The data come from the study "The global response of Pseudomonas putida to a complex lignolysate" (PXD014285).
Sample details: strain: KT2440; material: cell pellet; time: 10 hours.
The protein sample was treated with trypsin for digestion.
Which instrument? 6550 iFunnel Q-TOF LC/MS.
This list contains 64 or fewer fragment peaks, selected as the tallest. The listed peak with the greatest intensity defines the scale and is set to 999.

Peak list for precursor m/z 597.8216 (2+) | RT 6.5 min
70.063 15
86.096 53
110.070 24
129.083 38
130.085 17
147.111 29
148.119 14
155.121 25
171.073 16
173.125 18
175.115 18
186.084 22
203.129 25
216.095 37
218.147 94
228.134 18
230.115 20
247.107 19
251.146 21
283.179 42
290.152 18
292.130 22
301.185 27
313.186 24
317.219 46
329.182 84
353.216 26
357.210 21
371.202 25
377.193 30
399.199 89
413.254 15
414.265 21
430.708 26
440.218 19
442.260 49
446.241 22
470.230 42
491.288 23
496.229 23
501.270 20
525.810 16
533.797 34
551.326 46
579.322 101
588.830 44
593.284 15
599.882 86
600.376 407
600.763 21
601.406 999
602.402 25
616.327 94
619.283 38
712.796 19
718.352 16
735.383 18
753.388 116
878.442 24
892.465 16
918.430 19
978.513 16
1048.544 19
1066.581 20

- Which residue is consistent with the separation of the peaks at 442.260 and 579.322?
  They sit 137.062 apart, and that matches histidine (H) (residue mass 137.059).

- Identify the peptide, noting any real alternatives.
  GASLLHPSDVAK (confidence 0.99)

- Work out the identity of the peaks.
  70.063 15 Imm-P
86.096 53 Imm-L/I
110.070 24 Imm-H
129.083 38 none
130.085 17 y1-NH3
147.111 29 y1
148.119 14 none
155.121 25 none
171.073 16 none
173.125 18 none
175.115 18 none
186.084 22 none
203.129 25 none
216.095 37 b3
218.147 94 y2
228.134 18 none
230.115 20 none
247.107 19 none
251.146 21 none
283.179 42 none
290.152 18 none
292.130 22 none
301.185 27 a4
313.186 24 none
317.219 46 y3
329.182 84 b4
353.216 26 none
357.210 21 none
371.202 25 none
377.193 30 y7++
399.199 89 none
413.254 15 none
414.265 21 none
430.708 26 none
440.218 19 none
442.260 49 b5
446.241 22 none
470.230 42 none
491.288 23 none
496.229 23 none
501.270 20 y5-H2O
525.810 16 none
533.797 34 y10++
551.326 46 a6
579.322 101 b6
588.830 44 p-H2O++
593.284 15 none
599.882 86 none
600.376 407 none
600.763 21 none
601.406 999 none
602.402 25 none
616.327 94 y6
619.283 38 none
712.796 19 none
718.352 16 none
735.383 18 y7-H2O
753.388 116 y7
878.442 24 b9
892.465 16 none
918.430 19 none
978.513 16 none
1048.544 19 b11
1066.581 20 y10

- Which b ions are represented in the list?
  b3, b4, b5, b6, b9 and b11.

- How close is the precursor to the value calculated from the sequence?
  Calculated m/z 597.8275 implies an error of -9.9 ppm.